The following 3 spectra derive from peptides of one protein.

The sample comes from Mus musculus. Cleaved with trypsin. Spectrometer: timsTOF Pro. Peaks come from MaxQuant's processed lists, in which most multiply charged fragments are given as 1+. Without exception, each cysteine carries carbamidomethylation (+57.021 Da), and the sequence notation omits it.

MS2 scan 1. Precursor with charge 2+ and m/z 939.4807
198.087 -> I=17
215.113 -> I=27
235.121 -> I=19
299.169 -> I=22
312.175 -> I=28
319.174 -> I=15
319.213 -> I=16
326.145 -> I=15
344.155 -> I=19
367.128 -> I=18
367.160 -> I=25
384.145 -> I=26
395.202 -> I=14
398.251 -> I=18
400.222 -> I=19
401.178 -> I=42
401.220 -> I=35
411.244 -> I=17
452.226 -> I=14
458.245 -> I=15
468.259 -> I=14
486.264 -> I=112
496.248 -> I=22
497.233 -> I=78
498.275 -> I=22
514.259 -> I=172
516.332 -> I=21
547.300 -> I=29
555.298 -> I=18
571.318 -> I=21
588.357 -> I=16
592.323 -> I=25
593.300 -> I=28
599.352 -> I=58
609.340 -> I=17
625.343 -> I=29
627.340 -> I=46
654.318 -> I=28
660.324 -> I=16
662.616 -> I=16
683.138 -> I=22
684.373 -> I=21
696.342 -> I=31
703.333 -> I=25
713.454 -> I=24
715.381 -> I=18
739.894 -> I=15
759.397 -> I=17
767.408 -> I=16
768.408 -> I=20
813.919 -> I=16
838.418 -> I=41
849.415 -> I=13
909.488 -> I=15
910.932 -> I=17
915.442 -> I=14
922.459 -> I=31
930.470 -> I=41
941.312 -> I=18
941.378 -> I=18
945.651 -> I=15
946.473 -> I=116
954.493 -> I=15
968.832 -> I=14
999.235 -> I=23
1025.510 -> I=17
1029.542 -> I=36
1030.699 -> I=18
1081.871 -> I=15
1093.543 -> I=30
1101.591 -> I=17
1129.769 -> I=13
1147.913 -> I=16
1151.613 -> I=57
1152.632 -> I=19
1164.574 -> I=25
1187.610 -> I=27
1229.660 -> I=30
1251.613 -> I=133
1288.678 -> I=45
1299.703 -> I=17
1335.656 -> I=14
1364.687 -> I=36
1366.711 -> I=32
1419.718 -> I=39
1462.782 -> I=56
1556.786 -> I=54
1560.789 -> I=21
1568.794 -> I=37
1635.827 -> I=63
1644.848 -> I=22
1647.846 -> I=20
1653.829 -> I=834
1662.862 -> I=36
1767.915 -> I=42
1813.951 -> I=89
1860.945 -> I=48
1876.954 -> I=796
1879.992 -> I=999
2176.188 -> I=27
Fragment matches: b2-H2O at 198.09, y2 at 312.18, b3-H2O at 326.15, b3 at 344.16, b4-NH3 at 384.15, b4 at 401.18, y3 at 411.24, a5 at 486.26, b5-H2O at 496.25, b5-NH3 at 497.23, y4 at 498.28, b5 at 514.26, a6 at 599.35, b6-H2O at 609.34, b6 at 627.34, y14-NH3 2+ at 759.40, b8-H2O at 767.41, b9-NH3 at 915.44, prec-H2O 2+ at 930.47, y8 at 946.47, y9-CH4SO at 1029.54, y9 at 1093.54, y10 at 1164.57, y11-CH4SO at 1187.61, y11 at 1251.61, y12 at 1364.69, y15-H2O at 1644.85, y15 at 1662.86
Peptide candidates:
- NTQGIISAFSTIM[Oxidation]SVHR, very strong, 99%

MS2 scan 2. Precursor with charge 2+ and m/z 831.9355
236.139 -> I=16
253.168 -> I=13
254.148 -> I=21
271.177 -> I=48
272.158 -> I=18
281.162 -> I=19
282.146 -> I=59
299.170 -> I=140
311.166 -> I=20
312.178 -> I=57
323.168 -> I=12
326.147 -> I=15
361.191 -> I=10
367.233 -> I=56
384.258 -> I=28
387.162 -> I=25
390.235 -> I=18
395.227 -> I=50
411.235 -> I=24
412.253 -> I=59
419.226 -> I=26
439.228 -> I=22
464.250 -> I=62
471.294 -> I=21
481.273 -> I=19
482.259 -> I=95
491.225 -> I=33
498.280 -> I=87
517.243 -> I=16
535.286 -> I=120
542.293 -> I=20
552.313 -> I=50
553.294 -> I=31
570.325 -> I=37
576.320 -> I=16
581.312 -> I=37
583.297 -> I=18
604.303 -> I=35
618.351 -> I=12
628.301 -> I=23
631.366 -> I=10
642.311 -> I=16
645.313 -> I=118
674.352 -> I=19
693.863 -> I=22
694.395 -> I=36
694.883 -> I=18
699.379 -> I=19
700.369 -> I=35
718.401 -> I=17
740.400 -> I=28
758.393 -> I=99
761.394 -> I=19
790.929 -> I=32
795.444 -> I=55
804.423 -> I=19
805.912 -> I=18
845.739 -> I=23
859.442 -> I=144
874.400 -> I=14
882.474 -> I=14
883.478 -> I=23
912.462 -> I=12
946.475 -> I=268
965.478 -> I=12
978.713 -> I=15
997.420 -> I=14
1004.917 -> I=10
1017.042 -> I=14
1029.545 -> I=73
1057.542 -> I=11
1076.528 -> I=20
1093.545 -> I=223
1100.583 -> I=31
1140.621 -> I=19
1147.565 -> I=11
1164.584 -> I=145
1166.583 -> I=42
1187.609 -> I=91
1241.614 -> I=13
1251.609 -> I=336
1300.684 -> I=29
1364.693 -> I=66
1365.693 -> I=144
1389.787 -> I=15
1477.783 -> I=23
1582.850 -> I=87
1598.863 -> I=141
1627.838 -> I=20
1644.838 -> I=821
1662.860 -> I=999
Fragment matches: int ISA-H2O at 254.15, a3 at 271.18, int ISA at 272.16, b3-H2O at 281.16, b3-NH3 at 282.15, b3 at 299.17, y2 at 312.18, a4 at 384.26, b4-NH3 at 395.23, b4 at 412.25, int ISAF at 419.23, b5-H2O at 481.27, b5-NH3 at 482.26, y4 at 498.28, b6-H2O at 552.31, b6-NH3 at 553.29, b6 at 570.33, y5-CH4SO at 581.31, y5 at 645.31, y6-CH4SO at 694.40, b7-H2O at 699.38, b7-NH3 at 700.37, y6 at 758.39, y7-CH4SO at 795.44, b8 at 804.42, y7 at 859.44, y8-CH4SO at 882.47, y8 at 946.48, y9-CH4SO at 1029.55, y9-NH3 at 1076.53, y9 at 1093.55, y10-CH4SO at 1100.58, b11-H2O at 1147.57, y10 at 1164.58, y11-CH4SO at 1187.61, y11 at 1251.61, y12 at 1364.69, y13 at 1477.78, prec at 1662.86
Peptide candidates:
- QGIISAFSTIM[Oxidation]SVHR, very strong, 99%

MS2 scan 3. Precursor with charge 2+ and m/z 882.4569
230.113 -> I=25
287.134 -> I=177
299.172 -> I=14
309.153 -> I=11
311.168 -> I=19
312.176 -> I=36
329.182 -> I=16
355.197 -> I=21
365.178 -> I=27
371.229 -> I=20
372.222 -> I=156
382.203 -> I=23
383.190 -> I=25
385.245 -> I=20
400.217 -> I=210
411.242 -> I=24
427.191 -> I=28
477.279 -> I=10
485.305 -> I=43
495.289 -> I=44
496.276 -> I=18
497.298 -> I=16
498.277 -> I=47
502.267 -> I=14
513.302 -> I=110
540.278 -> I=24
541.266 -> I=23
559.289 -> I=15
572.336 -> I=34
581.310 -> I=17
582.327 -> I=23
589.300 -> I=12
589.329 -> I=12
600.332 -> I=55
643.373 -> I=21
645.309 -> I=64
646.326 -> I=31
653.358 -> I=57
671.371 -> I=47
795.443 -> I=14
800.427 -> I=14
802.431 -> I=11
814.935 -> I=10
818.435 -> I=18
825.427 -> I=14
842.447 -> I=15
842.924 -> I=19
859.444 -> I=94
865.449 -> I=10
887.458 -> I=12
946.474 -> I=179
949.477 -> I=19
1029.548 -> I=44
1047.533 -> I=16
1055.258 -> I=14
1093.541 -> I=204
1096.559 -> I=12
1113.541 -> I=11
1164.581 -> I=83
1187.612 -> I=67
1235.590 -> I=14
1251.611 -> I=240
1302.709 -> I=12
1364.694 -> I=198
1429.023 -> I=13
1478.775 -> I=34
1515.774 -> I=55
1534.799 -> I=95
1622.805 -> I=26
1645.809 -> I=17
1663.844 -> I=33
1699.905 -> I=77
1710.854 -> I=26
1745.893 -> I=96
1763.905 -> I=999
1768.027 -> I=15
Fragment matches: b2 at 230.11, b3 at 287.13, int QGI at 299.17, y2 at 312.18, int GIIS at 371.23, a4 at 372.22, b4-H2O at 382.20, b4-NH3 at 383.19, int IISA at 385.25, b4 at 400.22, y3 at 411.24, a5 at 485.31, b5-H2O at 495.29, b5-NH3 at 496.28, y4 at 498.28, b5 at 513.30, a6 at 572.34, y5-CH4SO at 581.31, b6-H2O at 582.33, b6 at 600.33, a7 at 643.37, y5 at 645.31, b7-H2O at 653.36, b7 at 671.37, y7-CH4SO at 795.44, b8-H2O at 800.43, b8 at 818.44, y7 at 859.44, b9-H2O at 887.46, y8 at 946.47, y9-CH4SO at 1029.55, y9 at 1093.54, y10 at 1164.58, y11-CH4SO at 1187.61, y11 at 1251.61, y12 at 1364.69, y14 at 1534.80, prec at 1763.91
Peptide candidates:
- TQGIISAFSTIM[Oxidation]SVHR, very strong, 99%

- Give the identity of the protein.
  ATP synthase peripheral stalk subunit OSCP, mitochondrial (Atp5po, Q9DB20).

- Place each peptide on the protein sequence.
  NTQGIISAFSTIMSVHR (120-136), TQGIISAFSTIMSVHR (121-136), QGIISAFSTIMSVHR (122-136).

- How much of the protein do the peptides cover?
  8%, that is 17 of 213 residues.